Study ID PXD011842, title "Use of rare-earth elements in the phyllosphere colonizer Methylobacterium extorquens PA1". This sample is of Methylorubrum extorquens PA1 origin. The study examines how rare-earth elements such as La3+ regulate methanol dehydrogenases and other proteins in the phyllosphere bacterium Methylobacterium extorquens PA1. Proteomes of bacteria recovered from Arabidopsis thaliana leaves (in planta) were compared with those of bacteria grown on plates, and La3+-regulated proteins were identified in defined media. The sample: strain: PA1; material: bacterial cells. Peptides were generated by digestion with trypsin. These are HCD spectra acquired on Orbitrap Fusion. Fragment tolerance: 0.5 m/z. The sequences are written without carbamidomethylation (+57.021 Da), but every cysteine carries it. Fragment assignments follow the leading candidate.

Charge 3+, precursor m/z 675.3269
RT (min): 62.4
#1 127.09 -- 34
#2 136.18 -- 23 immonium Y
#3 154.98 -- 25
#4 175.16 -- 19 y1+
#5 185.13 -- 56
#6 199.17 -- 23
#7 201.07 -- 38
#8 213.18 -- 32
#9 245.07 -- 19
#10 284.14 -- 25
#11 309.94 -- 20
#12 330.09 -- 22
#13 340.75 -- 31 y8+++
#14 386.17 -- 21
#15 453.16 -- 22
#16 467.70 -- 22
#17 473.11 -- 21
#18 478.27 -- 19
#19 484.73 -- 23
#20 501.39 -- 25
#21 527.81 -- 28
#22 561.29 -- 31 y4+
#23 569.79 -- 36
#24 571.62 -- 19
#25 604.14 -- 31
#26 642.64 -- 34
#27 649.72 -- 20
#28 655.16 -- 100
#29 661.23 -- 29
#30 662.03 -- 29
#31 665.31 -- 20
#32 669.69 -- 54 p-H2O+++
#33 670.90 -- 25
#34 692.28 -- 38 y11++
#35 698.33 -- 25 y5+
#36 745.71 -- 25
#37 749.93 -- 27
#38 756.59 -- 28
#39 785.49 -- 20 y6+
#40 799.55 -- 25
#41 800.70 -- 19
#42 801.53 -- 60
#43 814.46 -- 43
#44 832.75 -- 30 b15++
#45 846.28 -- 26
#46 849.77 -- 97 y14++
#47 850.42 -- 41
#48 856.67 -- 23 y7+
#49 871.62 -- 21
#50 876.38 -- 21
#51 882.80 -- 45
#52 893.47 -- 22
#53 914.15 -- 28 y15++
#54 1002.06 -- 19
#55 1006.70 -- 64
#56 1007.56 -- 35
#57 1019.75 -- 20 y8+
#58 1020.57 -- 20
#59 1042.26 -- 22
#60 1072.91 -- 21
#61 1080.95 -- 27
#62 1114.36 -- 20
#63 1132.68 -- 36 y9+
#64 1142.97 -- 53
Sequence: (carb)-GPEAEDHILYASHTVWR [likely]
Measured neutral mass: 2022.959 Da